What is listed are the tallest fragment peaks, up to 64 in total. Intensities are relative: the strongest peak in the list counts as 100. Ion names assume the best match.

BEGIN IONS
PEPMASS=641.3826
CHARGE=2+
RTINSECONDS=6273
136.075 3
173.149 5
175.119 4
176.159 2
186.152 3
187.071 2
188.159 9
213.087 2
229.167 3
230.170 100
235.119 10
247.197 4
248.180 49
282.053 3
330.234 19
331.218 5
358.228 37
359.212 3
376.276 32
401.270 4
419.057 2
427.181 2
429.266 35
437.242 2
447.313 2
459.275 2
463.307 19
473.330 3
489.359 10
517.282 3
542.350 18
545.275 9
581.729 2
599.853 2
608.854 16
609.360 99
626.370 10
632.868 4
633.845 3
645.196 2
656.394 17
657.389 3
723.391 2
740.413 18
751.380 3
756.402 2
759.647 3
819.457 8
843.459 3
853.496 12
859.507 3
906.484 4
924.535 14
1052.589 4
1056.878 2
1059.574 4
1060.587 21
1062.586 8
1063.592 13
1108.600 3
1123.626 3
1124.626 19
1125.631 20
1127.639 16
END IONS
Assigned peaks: 376.276 -> y1, 463.307 -> y2, 626.370 -> y3, 740.413 -> y4, 853.496 -> y5, 924.535 -> y6, 358.228 -> b1, 429.266 -> b2, 542.350 -> b3, 656.394 -> b4, 819.457 -> b5, 906.484 -> b6, 723.391 -> y4-NH3, 330.234 -> a1, 401.270 -> a2, 632.868 -> precursor-NH3 2+, 136.075 -> imm. Y, 230.170 -> cleaved tag
Sequence: (+229.16)-QAINYSK(+229.16)
Assignment confidence: confident, 99%
Other contenders: -
Modified residues: a TMT 6/10/11-plex tag on the N-terminus and a TMT 6/10/11-plex tag on K7; Explained intensity: 47%; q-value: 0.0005; Organism: Homo sapiens; Precursor neutral mass: 1280.751 Da; Stretches of unproven order: none

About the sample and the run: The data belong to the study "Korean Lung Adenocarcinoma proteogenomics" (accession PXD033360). Sample species: Homo sapiens. Experimental condition: material: lung tissue; clinical group: never-smoker lung adenocarcinoma without EGFR or ALK alteration; extract: tryptic peptides, high-pH reversed-phase fraction, global proteome; fraction: 7. enzyme=trypsin. Fragment spectra were generated by HCD and measured on Q Exactive.